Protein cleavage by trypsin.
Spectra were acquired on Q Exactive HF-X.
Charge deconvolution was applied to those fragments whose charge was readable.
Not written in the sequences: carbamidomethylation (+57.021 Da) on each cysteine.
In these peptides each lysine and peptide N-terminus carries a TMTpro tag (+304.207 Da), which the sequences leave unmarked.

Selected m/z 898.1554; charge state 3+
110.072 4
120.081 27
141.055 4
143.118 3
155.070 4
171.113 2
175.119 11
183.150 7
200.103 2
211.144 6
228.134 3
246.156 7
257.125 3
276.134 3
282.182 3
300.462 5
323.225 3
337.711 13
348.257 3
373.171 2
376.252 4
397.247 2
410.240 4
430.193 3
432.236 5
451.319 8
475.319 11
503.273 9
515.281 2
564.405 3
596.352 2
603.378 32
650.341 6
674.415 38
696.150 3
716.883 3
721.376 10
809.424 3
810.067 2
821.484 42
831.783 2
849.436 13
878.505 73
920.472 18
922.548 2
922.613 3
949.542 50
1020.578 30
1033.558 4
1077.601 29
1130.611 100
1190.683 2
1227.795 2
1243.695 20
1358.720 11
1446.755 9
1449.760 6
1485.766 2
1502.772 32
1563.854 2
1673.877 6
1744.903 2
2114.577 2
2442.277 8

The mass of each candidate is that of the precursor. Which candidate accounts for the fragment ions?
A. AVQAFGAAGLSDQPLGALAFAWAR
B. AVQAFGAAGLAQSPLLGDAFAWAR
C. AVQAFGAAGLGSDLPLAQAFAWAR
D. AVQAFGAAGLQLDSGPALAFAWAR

C. For the b and y ions, the match counts are 17 for A, 17 for B, 24 for C and 17 for D.

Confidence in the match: firm, 99%
Peak identities: y1+ +R at 175.119, y2+ +A at 246.156, y3+ +W at 432.236, y4+ +A at 503.273, y5+ +F at 650.341, y6+ +A at 721.376, y7+ +Q at 849.436, y8+ +A at 920.472, y9+ +L at 1033.558, y10+ +P at 1130.611, y11+ +L at 1243.695, y12+ +D at 1358.720, y14+ +GS at 1502.772, b1+ +A at 376.252, b2+ +V at 475.319, b3+ +Q at 603.378, b4+ +A at 674.415, b5+ +F at 821.484, b6+ +G at 878.505, b7+ +A at 949.542, b8+ +A at 1020.578, b9+ +G at 1077.601, b10+ +L at 1190.683, b13+ +GSD at 1449.760, a1+ at 348.257, GL-CO internal at 143.118, GL internal at 171.113, LP-CO internal at 183.150, QA internal at 200.103, LP internal at 211.144, VQ internal at 228.134, GAAG internal at 257.125, AFG internal at 276.134, PLA internal at 282.182, LGSD internal at 373.171, PLAQ internal at 410.240, Imm-F at 120.081